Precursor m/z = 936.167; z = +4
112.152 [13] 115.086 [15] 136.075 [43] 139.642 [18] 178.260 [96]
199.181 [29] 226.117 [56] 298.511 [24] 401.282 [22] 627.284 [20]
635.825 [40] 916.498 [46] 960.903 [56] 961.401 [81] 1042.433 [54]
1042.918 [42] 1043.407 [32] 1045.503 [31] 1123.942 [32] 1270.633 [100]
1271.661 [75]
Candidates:
- LIESIENDEHHEDEDDYYPQPQEWEAELLR (60%)
- none of these (40%)
Fragment assignments:
1270.63,y10
961.40,b16^2 iso1
226.12,PQ internal
960.90,b16^2
1042.43,b17^2
916.50,y7
136.08,immonium Y
635.83,y10^2
1123.94,b18^2
199.18,a2
401.28,y3

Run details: Protease: trypsin. Frag. method: HCD.